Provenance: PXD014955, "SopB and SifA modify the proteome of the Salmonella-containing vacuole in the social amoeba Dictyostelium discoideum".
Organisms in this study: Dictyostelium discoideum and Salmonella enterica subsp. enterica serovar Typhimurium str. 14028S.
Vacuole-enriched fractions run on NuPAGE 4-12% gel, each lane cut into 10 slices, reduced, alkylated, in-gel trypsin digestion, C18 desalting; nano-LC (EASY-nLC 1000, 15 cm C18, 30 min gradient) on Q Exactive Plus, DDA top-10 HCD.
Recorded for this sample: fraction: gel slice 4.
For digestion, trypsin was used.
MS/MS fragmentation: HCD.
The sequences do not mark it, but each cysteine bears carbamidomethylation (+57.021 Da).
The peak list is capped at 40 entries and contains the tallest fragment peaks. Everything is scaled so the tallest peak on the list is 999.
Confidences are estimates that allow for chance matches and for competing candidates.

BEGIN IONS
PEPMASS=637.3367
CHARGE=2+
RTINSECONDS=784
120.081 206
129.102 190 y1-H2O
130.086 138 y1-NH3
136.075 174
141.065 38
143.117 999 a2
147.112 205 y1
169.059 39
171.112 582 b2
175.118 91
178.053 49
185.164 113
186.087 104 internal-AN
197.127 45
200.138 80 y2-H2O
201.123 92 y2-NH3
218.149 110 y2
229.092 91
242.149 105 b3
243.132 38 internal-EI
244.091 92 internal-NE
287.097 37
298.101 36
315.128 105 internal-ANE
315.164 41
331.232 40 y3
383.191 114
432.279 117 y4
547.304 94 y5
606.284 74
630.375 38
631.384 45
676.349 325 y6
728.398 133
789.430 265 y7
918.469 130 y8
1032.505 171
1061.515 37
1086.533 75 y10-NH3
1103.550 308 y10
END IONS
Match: AVANEIEN[Deamidated]TLAK (99%)
Elemental formula: C54H92N14O21
Theoretical neutral mass: 1272.6561 Da
Intensity explained: 73%
Bonds covered: 10 of 11
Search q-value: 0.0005
Species: Dictyostelium discoideum